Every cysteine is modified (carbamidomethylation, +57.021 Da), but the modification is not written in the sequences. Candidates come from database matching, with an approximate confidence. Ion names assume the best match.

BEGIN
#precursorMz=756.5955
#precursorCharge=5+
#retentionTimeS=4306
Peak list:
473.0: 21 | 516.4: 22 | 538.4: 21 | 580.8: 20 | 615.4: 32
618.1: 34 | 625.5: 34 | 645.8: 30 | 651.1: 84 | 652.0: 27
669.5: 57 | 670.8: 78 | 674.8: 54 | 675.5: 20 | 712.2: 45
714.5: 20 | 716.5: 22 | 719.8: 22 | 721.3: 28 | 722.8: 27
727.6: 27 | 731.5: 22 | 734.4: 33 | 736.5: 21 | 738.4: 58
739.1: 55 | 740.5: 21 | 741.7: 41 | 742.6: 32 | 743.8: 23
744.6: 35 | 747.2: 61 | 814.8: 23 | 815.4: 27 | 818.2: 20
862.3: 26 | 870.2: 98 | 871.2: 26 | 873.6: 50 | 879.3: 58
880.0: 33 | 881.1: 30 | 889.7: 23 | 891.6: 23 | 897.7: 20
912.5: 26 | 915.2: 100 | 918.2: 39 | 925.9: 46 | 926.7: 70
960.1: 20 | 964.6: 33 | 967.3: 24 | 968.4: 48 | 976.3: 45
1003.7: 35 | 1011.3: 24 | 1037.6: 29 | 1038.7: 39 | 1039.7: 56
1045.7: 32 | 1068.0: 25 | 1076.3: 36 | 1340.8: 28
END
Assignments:
516.4 y5
615.4 y6 +V
744.6 y7 +E
873.6 y8 +E
473.0 y9++ +A
1045.7 y10 +T
915.2 y17++
964.6 y18++ +V
870.2 b17++
926.7 b18++ +L
976.3 b19++ +V
1076.3 b21++ +AE
Assignment: LN[+0.9840]GGAM[+15.9949]RVPTPNVSLVDLVAELNQEVTAEEVNAALK
P(correct): 0.40
Competing matches: LNGGAM[+15.9949]RVPTPN[+0.9840]VSLVDLVAELNQEVTAEEVNAALK (prob. 0.35); another sequence or form (prob. 0.25)
These differ only in where the modification sits.
Measured neutral mass: 3777.941 Da

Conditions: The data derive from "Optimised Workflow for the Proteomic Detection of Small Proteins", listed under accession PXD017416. Derived from Bacillus subtilis subsp. subtilis str. 168. Sample details: strain: 168 trp+; material: cells (intracellular proteins); extract: Lys-C digest; method: LTQ Orbitrap Elite, CID. Ions fragmented via CID. Low-resolution MS/MS; allow 0.5 m/z on fragment masses.